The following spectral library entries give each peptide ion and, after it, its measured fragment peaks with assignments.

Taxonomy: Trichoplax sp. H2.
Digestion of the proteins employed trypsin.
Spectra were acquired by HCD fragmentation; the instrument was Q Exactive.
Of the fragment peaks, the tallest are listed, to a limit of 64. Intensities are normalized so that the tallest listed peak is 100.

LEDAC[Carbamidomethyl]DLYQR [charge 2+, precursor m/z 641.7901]
96.754	8	?
96.760	6	?
101.071	6	immonium Q
102.055	6	immonium E
119.268	3	?
120.081	11	?
129.102	34	?
133.043	7	immonium C(cam)
136.075	13	immonium Y
159.076	5	?
163.147	3	?
166.053	7	?
175.119	27	y1
183.702	3	?
187.144	4	?
197.128	5	?
215.139	100	a2
237.090	20	?
243.134	43	b2
245.076	5	internal-ED
246.126	7	?
254.148	3	?
260.743	3	?
274.120	6	?
292.129	4	internal-YQ
297.476	4	?
303.178	16	y2
318.143	4	?
328.096	5	?
329.180	4	?
340.148	4	b3-H2O
347.100	6	internal-DAC[Carbamidomethyl]
358.161	32	b3
359.208	5	?
359.668	4	?
363.162	5	?
399.132	5	?
448.254	7	?
466.240	17	y3
538.613	3	?
579.323	19	y4
694.352	23	y5
752.284	5	?
763.370	3	?
854.379	34	y6
865.365	4	?
925.410	23	?
1040.446	50	y8
1169.488	4	y9
1253.826	4	?
Probability correct: 0.99

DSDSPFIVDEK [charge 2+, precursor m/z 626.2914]
87.100	7	?
88.040	33	a1
96.758	30	?
101.071	18	?
102.055	19	immonium E
110.072	20	?
120.081	100	immonium F
129.102	40	y1-H2O
130.050	8	?
130.086	9	y1-NH3
136.075	10	?
141.102	38	?
143.118	51	?
147.113	27	y1
157.061	9	?
159.091	7	?
171.113	8	?
175.071	98	a2
175.119	21	?
185.056	40	b2-H2O
185.164	8	?
199.071	9	?
199.180	43	?
201.123	46	?
203.066	99	b2
215.139	7	?
217.133	8	internal-PF-CO
227.174	17	?
229.118	9	?
233.164	16	internal-FI-CO
240.133	8	?
244.163	8	?
245.076	21	internal-DE
245.128	27	internal-PF
258.144	29	y2-H2O
261.158	22	internal-FI
272.175	19	?
276.155	46	y2
300.083	42	b3-H2O
318.092	29	b3
332.193	9	?
358.212	26	internal-PFI
374.132	7	?
387.113	9	b4-H2O
391.181	41	y3
403.230	10	?
405.125	26	b4
424.231	21	y7(2+)
431.238	14	?
474.267	21	?
490.251	30	y4
502.274	10	?
572.304	10	internal-PFIVD
603.331	22	y5
658.388	15	?
745.424	15	?
750.399	8	y6
847.455	90	y7
860.448	7	?
895.460	9	?
934.484	22	y8
951.395	19	?
1024.482	17	?
1049.509	15	y9
Probability correct: 0.99

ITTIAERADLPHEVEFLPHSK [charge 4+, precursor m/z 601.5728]
169.097	6	?
169.134	8	?
173.128	21	?
175.118	29	?
183.113	11	?
185.165	10	?
187.144	100	a2
197.092	9	?
197.128	21	b2-H2O
199.181	9	?
200.139	9	?
201.123	28	?
207.124	9	internal-PH-CO
213.159	7	?
214.118	41	?
215.139	39	b2
234.144	27	y2
235.120	43	internal-PH
235.969	22	?
260.197	28	?
356.107	19	?
387.866	37	?
434.223	7	?
450.247	23	y4-H2O
468.254	64	y4
502.272	8	?
552.797	11	?
593.848	20	?
603.317	9	?
611.818	7	y10(2+)
612.318	8	y10(2+) 13C
617.317	20	?
640.947	7	?
651.361	33	?
659.006	7	y17(3+)
666.852	8	?
667.830	10	?
696.705	10	y18(3+)
697.368	10	?
715.879	47	b13-NH3(2+)
724.379	19	b13(2+)
728.410	19	y6
730.382	52	y19(3+)
752.724	12	?
757.377	20	?
764.062	31	y20(3+)
767.733	7	?
772.423	27	?
782.401	9	?
804.903	7	?
829.449	19	?
853.428	7	?
855.428	12	?
857.447	23	y7
858.441	36	?
870.463	19	?
912.468	10	?
956.521	30	y8
971.519	11	b9
1045.272	10	?
1102.292	12	?
1103.295	37	?
1257.597	7	?
1338.953	7	?
Probability correct: 0.99